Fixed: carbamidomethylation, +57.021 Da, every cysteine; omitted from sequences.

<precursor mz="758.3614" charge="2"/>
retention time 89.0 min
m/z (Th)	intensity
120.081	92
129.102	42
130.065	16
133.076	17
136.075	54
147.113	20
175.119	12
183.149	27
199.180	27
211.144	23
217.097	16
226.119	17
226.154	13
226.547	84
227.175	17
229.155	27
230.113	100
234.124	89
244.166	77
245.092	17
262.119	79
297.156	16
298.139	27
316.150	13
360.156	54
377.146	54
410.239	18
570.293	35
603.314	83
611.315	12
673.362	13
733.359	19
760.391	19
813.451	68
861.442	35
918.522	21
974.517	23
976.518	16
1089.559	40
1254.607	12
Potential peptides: {"NFDYYPLPFDPK": 0.99}
Modifications: none
Chemical formula: C75H98N14O20
Precursor mass error: +0.0 ppm
Share of listed intensity explained: 59%
Backbone bonds with an ion: 7 of 11
Protein's organism: Fervidobacterium pennivorans
Precursor neutral mass: 1514.708 Da
Order taken from the database: N1-F2, P6-L7, P8-D10
Peak annotations: 120.08: imm. F, 129.10: y1-H2O, 136.08: imm. Y, 147.11: y1, 183.15: internal PL-CO, 211.14: internal PL, 226.15: y2-H2O, 234.12: a2, 244.17: y2, 245.09: b2-NH3, 262.12: b2, 360.16: internal PFD, 377.15: b3, 570.29: y9++, 603.31: y5, 813.45: y7, 976.52: y8, 1254.61: y10

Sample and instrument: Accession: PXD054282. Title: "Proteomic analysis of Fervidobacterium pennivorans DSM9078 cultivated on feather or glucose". The sample under study is from Fervidobacterium pennivorans DSM 9078. Experimental condition: strain: DSM 9078; genome: CP003260. Protease used: trypsin. Acquisition was done on Orbitrap Exploris 480.